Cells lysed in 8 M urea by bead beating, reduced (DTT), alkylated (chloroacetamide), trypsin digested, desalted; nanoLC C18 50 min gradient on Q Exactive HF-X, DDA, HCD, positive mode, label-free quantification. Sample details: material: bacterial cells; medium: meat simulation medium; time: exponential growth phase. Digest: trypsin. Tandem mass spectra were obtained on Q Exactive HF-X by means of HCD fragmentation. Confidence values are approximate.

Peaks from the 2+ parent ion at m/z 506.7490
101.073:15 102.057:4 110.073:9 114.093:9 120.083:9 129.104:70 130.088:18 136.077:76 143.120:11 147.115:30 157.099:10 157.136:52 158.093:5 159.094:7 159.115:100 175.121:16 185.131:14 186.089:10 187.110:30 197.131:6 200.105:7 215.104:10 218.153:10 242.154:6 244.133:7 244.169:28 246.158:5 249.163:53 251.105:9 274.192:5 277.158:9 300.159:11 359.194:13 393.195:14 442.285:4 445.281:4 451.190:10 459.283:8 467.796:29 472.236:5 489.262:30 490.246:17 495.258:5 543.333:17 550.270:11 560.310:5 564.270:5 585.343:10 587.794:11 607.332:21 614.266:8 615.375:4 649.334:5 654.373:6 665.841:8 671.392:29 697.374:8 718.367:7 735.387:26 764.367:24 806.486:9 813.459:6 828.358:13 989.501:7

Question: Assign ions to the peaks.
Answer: y1 +R at 175.121; y4 +YEM(+15.99) at 614.266; y6 +DV at 828.358; b2 +AI at 185.131; b3 +D at 300.159; y1-17 at 158.093; y4-64 at 550.270; y5-64 at 649.334; y6-64 at 764.367; a2 at 157.136; Imm-E at 102.057; Imm-Y at 136.077

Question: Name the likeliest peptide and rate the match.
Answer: AIDVYEM(+15.99)R [99%]
Likely also present: SVGVGQYQHDLNAK (3+), giving y1 at 147.115; b2 at 187.110; y2 at 218.153; b3 at 244.133; y4 at 445.281; y5 at 560.310; y6 at 697.374